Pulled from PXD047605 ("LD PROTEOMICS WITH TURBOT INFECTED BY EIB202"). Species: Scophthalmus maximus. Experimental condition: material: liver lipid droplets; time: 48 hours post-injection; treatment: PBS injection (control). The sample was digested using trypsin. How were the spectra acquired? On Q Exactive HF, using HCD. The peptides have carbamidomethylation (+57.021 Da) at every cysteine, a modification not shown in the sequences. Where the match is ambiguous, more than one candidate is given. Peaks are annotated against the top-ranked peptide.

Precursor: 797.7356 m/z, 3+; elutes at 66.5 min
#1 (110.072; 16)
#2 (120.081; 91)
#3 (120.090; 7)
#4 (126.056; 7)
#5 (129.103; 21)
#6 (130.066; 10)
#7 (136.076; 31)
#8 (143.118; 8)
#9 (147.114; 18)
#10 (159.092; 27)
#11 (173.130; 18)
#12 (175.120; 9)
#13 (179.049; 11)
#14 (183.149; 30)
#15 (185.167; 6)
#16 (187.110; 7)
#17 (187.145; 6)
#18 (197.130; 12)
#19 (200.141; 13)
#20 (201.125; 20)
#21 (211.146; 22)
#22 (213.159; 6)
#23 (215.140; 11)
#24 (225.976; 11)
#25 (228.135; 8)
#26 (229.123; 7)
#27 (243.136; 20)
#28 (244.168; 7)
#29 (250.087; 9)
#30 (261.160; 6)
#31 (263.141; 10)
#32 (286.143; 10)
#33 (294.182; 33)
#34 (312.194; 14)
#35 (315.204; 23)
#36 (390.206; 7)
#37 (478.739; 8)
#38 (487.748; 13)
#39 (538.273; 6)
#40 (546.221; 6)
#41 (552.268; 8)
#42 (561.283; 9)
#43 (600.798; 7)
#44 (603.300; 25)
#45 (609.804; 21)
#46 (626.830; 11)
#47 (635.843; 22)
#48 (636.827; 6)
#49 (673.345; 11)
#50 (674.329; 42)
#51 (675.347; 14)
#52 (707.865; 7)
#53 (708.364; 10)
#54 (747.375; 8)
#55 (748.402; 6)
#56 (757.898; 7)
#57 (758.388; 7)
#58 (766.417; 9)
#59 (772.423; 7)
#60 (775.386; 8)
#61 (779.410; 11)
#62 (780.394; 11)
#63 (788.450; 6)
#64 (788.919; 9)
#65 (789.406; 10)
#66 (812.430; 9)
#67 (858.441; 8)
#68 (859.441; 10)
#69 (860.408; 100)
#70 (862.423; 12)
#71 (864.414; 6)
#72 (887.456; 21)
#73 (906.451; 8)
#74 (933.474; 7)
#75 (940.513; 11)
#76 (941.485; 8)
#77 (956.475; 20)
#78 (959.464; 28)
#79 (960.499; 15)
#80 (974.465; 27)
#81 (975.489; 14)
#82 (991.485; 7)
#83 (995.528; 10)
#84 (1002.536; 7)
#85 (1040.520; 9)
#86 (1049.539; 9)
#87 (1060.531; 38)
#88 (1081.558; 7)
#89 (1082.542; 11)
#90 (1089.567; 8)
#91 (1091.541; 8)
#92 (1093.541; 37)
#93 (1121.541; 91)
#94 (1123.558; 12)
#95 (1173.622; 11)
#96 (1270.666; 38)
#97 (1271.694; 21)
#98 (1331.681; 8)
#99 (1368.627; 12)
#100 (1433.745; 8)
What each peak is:
| m/z | ion |
|---|---|
| 147.114 | y1 +K |
| 315.204 | y3 +PA |
| 603.300 | y5 +CQ |
| 674.329 | y6 +A |
| 860.408 | y7 +W |
| 959.464 | y8 +V |
| 1060.531 | y9 +T |
| 1173.622 | y10 +L |
| 1270.666 | y11 +P |
| 635.843 | y11^2 |
| 933.474 | y16^2 |
| 673.345 | b6 |
| 772.423 | b7 +V |
| 887.456 | b8 +D |
| 974.465 | b9 +S |
| 487.748 | b9^2 |
| 1121.541 | b10 +F |
| 561.283 | b10^2 |
| 609.804 | b11^2 +P |
| 1331.681 | b12 +L |
| 766.417 | b14^2 +TV |
| 859.441 | b15^2 +W |
| 129.103 | y1-H2O |
| 200.141 | y2-H2O |
| 201.125 | y2-NH3 |
| 626.830 | y11-H2O^2 |
| 956.475 | b9-H2O |
| 478.739 | b9-H2O^2 |
| 552.268 | b10-H2O^2 |
| 600.798 | b11-H2O^2 |
| 707.865 | b13-H2O^2 |
| 708.364 | b13-NH3^2 |
| 757.898 | b14-NH3^2 |
| 1093.541 | a10 |
| 183.149 | PL-CO internal |
| 187.145 | LT-CO internal |
| 197.130 | LT-H2O internal |
| 211.146 | PL internal |
| 215.140 | LT internal |
| 294.182 | PLT-H2O internal |
| 312.194 | PLT internal |
| 120.081 | imm F |
| 159.092 | imm W |
Putative peptide: GRPQSFVDSFPLTVWACQPAK
Chance of being right: 0.99
Next best: none
Modifications: only the fixed ones | Theoretical neutral mass: 2390.1841 Da | Error: +0.3 ppm | Explained intensity: 64% | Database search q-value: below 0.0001 | Precursor neutral mass: 2390.185 Da | Stretches of unproven order: G1-S5, C17-Q18, P19-A20